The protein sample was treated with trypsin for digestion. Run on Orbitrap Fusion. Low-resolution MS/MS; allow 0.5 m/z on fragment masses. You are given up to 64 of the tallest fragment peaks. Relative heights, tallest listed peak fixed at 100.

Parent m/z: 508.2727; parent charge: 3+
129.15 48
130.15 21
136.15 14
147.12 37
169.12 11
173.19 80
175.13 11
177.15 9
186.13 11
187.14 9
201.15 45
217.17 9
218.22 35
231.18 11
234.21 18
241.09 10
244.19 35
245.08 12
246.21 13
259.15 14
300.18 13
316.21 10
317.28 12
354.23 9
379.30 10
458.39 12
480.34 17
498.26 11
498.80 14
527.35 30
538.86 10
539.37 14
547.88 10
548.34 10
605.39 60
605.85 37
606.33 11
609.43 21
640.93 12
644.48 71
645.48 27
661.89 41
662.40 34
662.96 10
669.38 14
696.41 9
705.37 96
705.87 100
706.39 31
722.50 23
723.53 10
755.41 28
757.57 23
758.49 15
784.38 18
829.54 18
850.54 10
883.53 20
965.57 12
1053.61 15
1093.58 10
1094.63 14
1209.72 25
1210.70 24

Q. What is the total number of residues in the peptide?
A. Number of residues: 13.

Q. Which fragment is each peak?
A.
m/z 147.12: y1 +K
m/z 218.22: y2 +A
m/z 317.28: y3 +V
m/z 480.34: y4 +Y
m/z 609.43: y5 +E
m/z 722.50: y6 +I
m/z 850.54: y7 +K
m/z 965.57: y8 +D
m/z 1094.63: y9 +E
m/z 547.88: y9²⁺
m/z 1209.72: y10 +D
m/z 605.39: y10²⁺
m/z 661.89: y11²⁺ +I
m/z 705.37: y12²⁺ +S
m/z 201.15: b2 +IS
m/z 129.15: y1-H2O
m/z 538.86: y9-H2O²⁺
m/z 644.48: b11-H2O²⁺
m/z 173.19: a2
m/z 136.15: imm. Y
m/z 723.53: y6 13C
m/z 1210.70: y10 13C

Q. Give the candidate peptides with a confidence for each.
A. ISIDEDKIEYVAK
How sure: almost certain

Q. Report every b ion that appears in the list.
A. b2.

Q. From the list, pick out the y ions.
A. y1, y2, y3, y4, y5, y6, y7, y8, y9, y10, y11 and y12.

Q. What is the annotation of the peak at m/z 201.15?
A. The ion observed at m/z 201.15 is b2. It represents the first 2 residues (IS), charge 1+.